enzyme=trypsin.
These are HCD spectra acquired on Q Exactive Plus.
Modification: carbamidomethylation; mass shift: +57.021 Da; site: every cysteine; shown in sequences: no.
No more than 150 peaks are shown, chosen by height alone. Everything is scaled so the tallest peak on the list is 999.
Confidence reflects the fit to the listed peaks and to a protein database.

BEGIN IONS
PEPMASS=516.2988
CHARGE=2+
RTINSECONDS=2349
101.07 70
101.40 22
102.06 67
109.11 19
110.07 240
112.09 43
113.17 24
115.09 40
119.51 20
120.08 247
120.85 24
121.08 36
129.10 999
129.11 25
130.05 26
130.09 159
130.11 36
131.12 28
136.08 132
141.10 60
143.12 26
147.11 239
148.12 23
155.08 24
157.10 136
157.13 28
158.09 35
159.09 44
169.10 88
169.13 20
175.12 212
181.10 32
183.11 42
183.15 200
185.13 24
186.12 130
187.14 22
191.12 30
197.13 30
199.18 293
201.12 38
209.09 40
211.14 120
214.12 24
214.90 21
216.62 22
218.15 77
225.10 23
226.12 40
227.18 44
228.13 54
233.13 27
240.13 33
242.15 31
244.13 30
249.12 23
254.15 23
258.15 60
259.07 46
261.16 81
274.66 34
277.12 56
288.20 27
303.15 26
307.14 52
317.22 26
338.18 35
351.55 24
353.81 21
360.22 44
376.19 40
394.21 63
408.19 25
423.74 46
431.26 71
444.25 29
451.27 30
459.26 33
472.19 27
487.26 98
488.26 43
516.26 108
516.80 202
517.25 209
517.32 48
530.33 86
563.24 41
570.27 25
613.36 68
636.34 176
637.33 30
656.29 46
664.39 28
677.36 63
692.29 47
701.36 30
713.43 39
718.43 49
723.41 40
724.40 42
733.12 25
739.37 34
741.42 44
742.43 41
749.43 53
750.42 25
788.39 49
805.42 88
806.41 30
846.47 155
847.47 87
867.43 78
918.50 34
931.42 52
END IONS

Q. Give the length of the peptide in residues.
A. The peptide is 9 residues long.

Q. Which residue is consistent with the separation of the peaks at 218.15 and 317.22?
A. gap=99.07; residue=valine (V); residue mass=99.07

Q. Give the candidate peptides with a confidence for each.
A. ILQM(+15.99)VNVAK
Conf.: 0.99
Other contenders: nothing close

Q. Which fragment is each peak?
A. 101.07 Q immonium, 129.10 y1-H2O+, 130.09 y1-NH3+, 147.11 y1+, 148.12 y1+ isotope, 199.18 a2+, 201.12 y2-NH3+, 218.15 y2+, 227.18 b2+, 317.22 y3+, 431.26 y4+, 530.33 y5+, 613.36 y6-CH4SO+, 677.36 y6+, 741.42 y7-CH4SO+, 742.43 y7-CH4SO+ isotope, 788.39 y7-NH3+, 805.42 y7+, 918.50 y8+

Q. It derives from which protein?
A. Sodium/bile acid cotransporter 5 (SLC10A5, Q5PT55), residues 69 to 77.

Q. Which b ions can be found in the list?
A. b2.

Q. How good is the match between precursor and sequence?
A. The m/z calculates to 516.2995, so the error is -1.4 ppm.